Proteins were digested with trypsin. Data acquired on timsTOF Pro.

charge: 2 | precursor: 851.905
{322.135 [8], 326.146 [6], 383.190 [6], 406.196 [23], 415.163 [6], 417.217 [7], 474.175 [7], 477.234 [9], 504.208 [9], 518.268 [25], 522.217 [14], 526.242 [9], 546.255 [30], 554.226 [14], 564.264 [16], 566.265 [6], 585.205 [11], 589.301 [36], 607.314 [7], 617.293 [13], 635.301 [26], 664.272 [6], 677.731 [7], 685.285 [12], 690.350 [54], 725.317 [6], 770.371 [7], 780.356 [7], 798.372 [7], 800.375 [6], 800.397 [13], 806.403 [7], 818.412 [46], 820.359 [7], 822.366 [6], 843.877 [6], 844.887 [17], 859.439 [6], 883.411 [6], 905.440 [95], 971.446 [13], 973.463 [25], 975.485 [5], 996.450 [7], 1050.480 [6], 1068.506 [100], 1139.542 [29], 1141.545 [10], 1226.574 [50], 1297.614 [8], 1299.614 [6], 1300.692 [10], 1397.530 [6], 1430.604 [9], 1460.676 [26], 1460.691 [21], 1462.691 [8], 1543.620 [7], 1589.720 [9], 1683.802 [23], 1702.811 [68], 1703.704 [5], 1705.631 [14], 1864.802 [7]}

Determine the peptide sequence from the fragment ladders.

With a charge of 2+, the precursor at m/z 851.905 amounts to 1701.795 Da as a neutral molecule.

Stepping through the y ions from the C-terminus, beginning from water plus a proton (19.018):
y? 417.217: +398.199 = residues left unassigned
y? 518.268: +101.051 = T
y? 589.301: +71.033 = A
y? 690.350: +101.049 = T
y? 818.412: +128.062 = Q
y? 905.440: +87.028 = S
y? 1068.506: +163.066 = Y
y? 1139.542: +71.036 = A
y? 1226.574: +87.032 = S
y? 1297.614: +71.040 = A
y? 1460.676: +163.062 = Y
y? 1589.720: +129.044 = E
Whole peptide (MH+) minus the last y ion: 113.08 = L/I

Reading from the N-terminal end, the b series starts at a proton (1.007):
b? 406.196: +405.189 = residues left unassigned
b? 477.234: +71.038 = A
b? 564.264: +87.030 = S
b? 635.301: +71.037 = A
b? 798.372: +163.071 = Y

What the steps support is LEYASAYSQTAT(398.199 Da); they leave the rest open. Any L could be I.

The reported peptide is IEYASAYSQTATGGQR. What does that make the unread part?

- GGQR: calculated 398.203, observed 398.199
Its calculated mass is 1701.796 Da, and the precursor gives 1701.795.

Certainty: very high
Peak annotations: b3 (406.196); y4 (417.217); b4 (477.234); y5 (518.268); y10-NH3²⁺ (526.242); b5-H2O (546.255); b5 (564.264); y6 (589.301); b6-H2O (617.293); b6 (635.301); y7 (690.350); a7 (770.371); b7-H2O (780.356); b7 (798.372); y8-H2O (800.397); y8 (818.412); y9 (905.440); y10-H2O (1050.480); y10 (1068.506); y11 (1139.542); y12 (1226.574); y13 (1297.614); y14 (1460.676); y15 (1589.720); precursor (1702.811)